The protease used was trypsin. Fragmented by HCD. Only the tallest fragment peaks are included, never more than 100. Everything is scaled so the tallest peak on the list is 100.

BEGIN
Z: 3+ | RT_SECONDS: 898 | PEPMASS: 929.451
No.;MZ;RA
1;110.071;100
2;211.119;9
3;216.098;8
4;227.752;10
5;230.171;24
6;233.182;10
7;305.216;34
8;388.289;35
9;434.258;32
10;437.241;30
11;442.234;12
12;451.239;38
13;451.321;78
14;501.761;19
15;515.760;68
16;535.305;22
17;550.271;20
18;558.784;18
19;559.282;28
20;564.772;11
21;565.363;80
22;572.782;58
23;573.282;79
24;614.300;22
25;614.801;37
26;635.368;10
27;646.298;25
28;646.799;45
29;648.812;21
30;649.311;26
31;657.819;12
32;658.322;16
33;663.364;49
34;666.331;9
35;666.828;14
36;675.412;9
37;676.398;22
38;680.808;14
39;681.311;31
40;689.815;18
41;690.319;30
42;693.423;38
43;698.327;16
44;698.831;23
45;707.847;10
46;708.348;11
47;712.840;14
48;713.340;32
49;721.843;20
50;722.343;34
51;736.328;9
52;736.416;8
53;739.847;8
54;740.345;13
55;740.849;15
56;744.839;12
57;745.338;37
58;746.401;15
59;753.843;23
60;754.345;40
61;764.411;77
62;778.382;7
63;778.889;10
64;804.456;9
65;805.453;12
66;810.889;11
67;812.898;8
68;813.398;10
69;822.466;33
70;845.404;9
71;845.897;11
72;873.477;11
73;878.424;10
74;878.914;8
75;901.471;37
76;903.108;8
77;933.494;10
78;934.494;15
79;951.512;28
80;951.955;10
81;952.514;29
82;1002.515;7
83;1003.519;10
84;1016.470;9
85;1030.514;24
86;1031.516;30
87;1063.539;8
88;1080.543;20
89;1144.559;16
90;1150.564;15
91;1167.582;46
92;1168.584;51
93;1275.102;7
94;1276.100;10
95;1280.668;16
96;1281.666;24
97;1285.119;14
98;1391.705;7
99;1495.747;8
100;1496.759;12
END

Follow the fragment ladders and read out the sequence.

The uncharged mass of the precursor at m/z 929.451 (3+) is 2785.331 Da.

Here is the y series, read from the C-terminus and starting from water plus a proton (19.018):
y1 451.321: +432.303 = K(+304.21)
y2 565.363: +114.042 = N
y3 693.423: +128.060 = Q
y4 822.466: +129.043 = E
y5 951.512: +129.046 = E
y6 1080.543: +129.031 = E
y7 1167.582: +87.039 = S
y8 1280.668: +113.086 = L/I
y10 1495.747: +215.079 = a gap, perhaps N + T, or Q + S
Step from the last y ion to MH+: 1290.59 = unidentified residues

We read the b series from the N-terminus, starting from a proton (1.007):
b1 434.258: +433.251 = E with the terminal +304.21
b2 535.305: +101.047 = T
b3 663.364: +128.059 = Q
b4 764.411: +101.047 = T
b5 901.471: +137.060 = H
b6 1030.514: +129.043 = E
b7 1144.559: +114.045 = N

Given the precursor mass, the b ion at 1144.559 and the y ion at 1495.747 break bonds that are 147.04 apart: M(+15.99)

What the steps support is [+304.2071]-ETQTHENM[+15.9949](215.079 Da)LSEEEQNK[+304.2071]; they leave the rest open. Leu and Ile weigh the same, so both are written L.

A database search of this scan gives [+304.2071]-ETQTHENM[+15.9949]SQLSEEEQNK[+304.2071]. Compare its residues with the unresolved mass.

- SQ: calculated 215.091, observed 215.079
Peptide mass: 2785.332 Da (calculated).

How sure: very high
Peak identities:
  110.07 immonium H
  565.36 y2
  573.28 b7++ iso1
  451.32 y1
  764.41 b4
  515.76 b6++
  572.78 b7++
  1168.58 y7 iso1
  663.36 b3
  1167.58 y7
  754.35 b10++ iso1
  451.24 b5++
  693.42 y3
  901.47 b5
  745.34 b10-NH3++
  305.22 whole tag
  822.47 y4
  434.26 b1
  690.32 b9++ iso1
  1031.52 b6 iso1
  952.51 y5 iso1
  951.51 y5
  646.30 b8++
  1281.67 y8 iso1
  1030.51 b6
  753.84 b10++
  676.40 y3-NH3
  535.31 b2
  1080.54 y6
  689.82 b9++
  1144.56 b7
  1280.67 y8
  746.40 b4-H2O
  1150.56 y7-NH3
  680.81 b9-H2O++
  744.84 b10-H2O++
  442.23 b5-H2O++
  1496.76 y10 iso1
  873.48 a5
  635.37 a3
  813.40 y11-H2O++ iso1
  933.49 y5-H2O
  804.46 y4-H2O
  675.41 y3-H2O
  878.91 y12++
  812.90 y11-H2O++
  736.42 a4
  1495.75 y10
  216.10 int. SQ
  1002.52 a6
  1391.71 y9-NH3